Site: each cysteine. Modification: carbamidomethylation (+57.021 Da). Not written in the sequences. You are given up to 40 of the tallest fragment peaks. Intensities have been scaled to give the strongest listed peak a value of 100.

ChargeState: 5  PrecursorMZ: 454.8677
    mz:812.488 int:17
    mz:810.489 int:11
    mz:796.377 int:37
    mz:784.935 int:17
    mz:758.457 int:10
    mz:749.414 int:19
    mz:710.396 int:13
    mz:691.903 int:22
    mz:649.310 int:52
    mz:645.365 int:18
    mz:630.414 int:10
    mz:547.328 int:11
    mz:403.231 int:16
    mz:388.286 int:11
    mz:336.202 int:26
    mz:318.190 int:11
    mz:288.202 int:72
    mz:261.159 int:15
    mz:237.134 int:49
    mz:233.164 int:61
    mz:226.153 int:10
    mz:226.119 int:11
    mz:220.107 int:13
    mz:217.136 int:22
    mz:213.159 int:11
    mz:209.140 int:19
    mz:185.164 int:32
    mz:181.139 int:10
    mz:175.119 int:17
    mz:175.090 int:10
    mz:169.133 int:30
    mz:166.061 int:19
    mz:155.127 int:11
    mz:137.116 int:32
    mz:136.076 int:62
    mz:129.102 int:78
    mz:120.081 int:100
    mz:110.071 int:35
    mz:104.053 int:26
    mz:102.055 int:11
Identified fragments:
m/z 175.119: y1 +R
m/z 288.202: y2 +I
m/z 403.231: y3 +D
m/z 645.365: y5 +NK
m/z 758.457: y6 +I
m/z 237.134: b2 +VH
m/z 336.202: b3 +V
m/z 710.396: b6 +IFN
m/z 318.190: b3-H2O
m/z 209.140: a2
m/z 185.164: int VI-CO
m/z 213.159: int VI
m/z 233.164: int IF-CO
m/z 261.159: int IF
m/z 110.071: immonium H
m/z 120.081: immonium F
m/z 136.076: immonium Y
Suggested sequence: VHVIFNYKGKNVLINKDIR [fairly confident]
Formula: C105H172N30O26
Calculated monoisotopic mass: 2269.3059 Da
Mass error: -1.7 ppm
Share of listed intensity explained: 54%
Bonds covered: 8 of 18
Organism: Homo sapiens
Measured neutral mass: 2269.302 Da

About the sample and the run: The sample was sourced from Homo sapiens. Conditions of this sample: material: cell lysate; method: SILAC, Q Exactive; silac pair: MCF-10A vs MCF-7. The protein sample was treated with trypsin for digestion. Fragmentation was carried out by HCD.